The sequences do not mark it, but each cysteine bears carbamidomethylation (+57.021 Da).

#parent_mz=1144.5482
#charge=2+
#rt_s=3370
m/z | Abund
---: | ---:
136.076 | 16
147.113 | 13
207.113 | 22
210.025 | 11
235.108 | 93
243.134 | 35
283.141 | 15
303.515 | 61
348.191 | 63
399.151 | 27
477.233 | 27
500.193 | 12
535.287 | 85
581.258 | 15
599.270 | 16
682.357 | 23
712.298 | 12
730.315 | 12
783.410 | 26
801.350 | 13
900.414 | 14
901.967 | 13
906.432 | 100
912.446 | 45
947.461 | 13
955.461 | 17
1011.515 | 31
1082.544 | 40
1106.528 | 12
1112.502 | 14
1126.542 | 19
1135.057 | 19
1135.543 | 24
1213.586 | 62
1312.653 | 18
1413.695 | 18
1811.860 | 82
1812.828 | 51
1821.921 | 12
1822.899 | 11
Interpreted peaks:
ion	m/z
y1	147.113
y4	535.287
y5	682.357
y6	783.410
y7	912.446
y8	1011.515
y9	1082.544
y10	1213.586
y11	1312.653
y12	1413.695
y16	1811.860
y16^2	906.432
b2	235.108
b3	348.191
b4	477.233
a2	207.113
precursor-H2O^2	1135.543
int. LQ(deam)	243.134
int. Q(deam)PGD	399.151
int. PGDETV	599.270
Imm-Y	136.076
Candidate: AYLQ(deam)PGDETVMAVETFPQYK
Chance of being right: 0.95
Formula: C104H154N22O34S; Explained intensity: 72%; Bond coverage: 13 of 19; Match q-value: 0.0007; Protein: Histidinol-phosphate aminotransferase (hisC, A0ABT6TF97); Residues: 100-119

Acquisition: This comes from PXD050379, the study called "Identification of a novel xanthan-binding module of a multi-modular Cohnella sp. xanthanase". Taxonomy: Cohnella sp. A xanthan-degrading Cohnella sp. isolate from spoiled food thickener was grown on LB, glucose mineral medium or xanthan mineral medium. Culture supernatant secretomes (three biological replicates per medium) were compared by label-free proteomics to find xanthan-induced enzymes, leading to the xanthanase CspXan9 and its novel CBM66 xanthan-binding module. The sample: strain: 56 VKM B-36720; genome: JAZDQE000000000; material: culture supernatant (secretome); extract: in-gel tryptic digest. Proteins were cut into peptides with trypsin. Instrument: Q Exactive HF, HCD.